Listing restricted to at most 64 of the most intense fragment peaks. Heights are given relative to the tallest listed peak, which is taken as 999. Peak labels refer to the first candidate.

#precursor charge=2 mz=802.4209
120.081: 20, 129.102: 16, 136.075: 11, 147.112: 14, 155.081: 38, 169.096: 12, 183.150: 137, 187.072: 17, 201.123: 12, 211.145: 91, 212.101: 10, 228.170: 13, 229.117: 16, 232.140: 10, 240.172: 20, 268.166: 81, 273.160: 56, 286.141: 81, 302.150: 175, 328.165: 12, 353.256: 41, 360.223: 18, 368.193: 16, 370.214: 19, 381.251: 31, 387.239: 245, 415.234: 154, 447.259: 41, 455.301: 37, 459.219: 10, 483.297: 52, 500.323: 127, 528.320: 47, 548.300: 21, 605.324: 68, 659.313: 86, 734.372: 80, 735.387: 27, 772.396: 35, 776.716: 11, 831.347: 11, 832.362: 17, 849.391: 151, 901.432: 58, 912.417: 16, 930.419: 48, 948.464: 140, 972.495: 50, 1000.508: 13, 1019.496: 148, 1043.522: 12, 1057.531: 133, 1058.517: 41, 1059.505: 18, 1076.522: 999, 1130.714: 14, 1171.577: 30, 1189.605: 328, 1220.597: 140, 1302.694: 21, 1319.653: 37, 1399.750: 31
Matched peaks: 147.112 [y(1)], 360.223 [y(3)], 447.259 [y(4)], 548.300 [y(5)], 605.324 [y(6)], 734.372 [y(7)], 849.391 [y(8)], 948.464 [y(9)], 1019.496 [y(10)], 1076.522 [y(11)], 1189.605 [y(12)], 1302.694 [y(13)], 1399.750 [y(14)], 302.150 [b(3)], 415.234 [b(4)], 528.320 [b(5)], 129.102 [y(1)-H2O], 228.170 [y(2)-H2O], 832.362 [y(8)-NH3], 1058.517 [y(11)-H2O], 1059.505 [y(11)-NH3], 1171.577 [y(12)-H2O], 387.239 [a(4)], 500.323 [a(5)], 155.081 [int(GP)], 183.150 [int(PL-CO)], 187.072 [int(EG)], 211.145 [int(PL)], 268.166 [int(GPL)], 286.141 [int(AVD)], 381.251 [int(GPLI)], 120.081 [imm. F]
First choice: FGPLIGAVDEGTSNVK, high
PTMs: none
Chemical formula: C71H114N18O24
Theoretical neutral mass: 1602.8253 Da
Precursor error: +1.2 ppm
Cleavages seen: 13 of 15
Precursor neutral mass: 1602.827 Da
Order not fixed by the main ion series: F1-G2, N14-V15

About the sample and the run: The study covers Spodoptera frugiperda and Trichoplusia ni. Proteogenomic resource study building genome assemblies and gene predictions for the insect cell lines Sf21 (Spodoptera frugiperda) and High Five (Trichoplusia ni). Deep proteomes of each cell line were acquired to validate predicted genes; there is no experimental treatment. Conditions of this sample: strain: High Five; material: cells; extract: tryptic peptides, high pH reversed-phase prefractionated; method: MaxQuant Andromeda peak list, HCD FTMS. Digestion of the proteins employed trypsin. Fragment peaks have been charge-reduced to 1+ wherever their charge could be determined.